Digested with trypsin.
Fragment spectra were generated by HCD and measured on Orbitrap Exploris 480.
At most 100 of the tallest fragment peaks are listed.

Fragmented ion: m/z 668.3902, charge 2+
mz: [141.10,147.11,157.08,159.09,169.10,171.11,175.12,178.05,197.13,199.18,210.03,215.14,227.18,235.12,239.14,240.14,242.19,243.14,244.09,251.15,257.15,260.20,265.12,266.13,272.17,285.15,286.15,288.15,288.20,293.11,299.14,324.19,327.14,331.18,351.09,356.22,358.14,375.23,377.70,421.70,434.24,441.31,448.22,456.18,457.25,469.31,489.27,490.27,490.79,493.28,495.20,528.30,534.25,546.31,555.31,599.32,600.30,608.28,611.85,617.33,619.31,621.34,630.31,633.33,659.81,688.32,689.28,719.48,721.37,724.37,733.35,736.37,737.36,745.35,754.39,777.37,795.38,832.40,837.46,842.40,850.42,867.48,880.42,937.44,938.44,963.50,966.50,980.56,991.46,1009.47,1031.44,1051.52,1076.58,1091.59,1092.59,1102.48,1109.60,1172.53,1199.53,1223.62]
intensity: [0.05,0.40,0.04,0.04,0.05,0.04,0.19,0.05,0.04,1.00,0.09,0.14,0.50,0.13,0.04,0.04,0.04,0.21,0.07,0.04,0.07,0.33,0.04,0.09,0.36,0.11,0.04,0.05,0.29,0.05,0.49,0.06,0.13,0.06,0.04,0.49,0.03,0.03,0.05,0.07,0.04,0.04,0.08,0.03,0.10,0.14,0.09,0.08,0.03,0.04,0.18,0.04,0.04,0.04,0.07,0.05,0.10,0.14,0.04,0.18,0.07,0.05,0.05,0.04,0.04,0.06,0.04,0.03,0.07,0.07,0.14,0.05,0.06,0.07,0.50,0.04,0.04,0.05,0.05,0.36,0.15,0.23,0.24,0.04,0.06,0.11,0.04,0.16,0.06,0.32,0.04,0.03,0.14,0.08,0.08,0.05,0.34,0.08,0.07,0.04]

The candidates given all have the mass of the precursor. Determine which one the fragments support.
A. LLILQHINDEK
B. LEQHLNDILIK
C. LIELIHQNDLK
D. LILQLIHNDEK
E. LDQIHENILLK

LIELIHQNDLK, listed as C. b and y ions that find a matching peak: 5 for A, 8 for B, 18 for C, 5 for D and 7 for E.

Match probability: 0.99
Annotated peaks: 147.11 -> y1, 199.18 -> a2, 215.14 -> internal IE-CO, 227.18 -> b2, 242.19 -> y2-H2O, 243.14 -> internal IE, 251.15 -> internal IH, 260.20 -> y2, 266.13 -> internal HQ, 356.22 -> b3, 358.14 -> internal QND, 375.23 -> y3, 377.70 -> y6(2+), 434.24 -> y7(2+), 441.31 -> a4, 469.31 -> b4, 489.27 -> y4, 490.79 -> y8(2+), 493.28 -> internal ELIH, 495.20 -> internal HQND, 546.31 -> y9-H2O(2+), 555.31 -> y9(2+), 599.32 -> y5-H2O, 600.30 -> y5-NH3, 611.85 -> y10(2+), 617.33 -> y5, 737.36 -> y6-NH3, 754.39 -> y6, 867.48 -> y7, 980.56 -> y8, 1076.58 -> b9, 1091.59 -> y9-H2O, 1092.59 -> y9-H2O 13C, 1109.60 -> y9
Probably co-isolated: YYEFNESDLR, charge 2, m/z 668.30; its peaks: 175.12 -> y1, 288.20 -> y2, 327.14 -> b2, 456.18 -> b3, 490.27 -> y4, 619.31 -> y5, 733.35 -> y6, 880.42 -> y7, 1009.47 -> y8, 1172.53 -> y9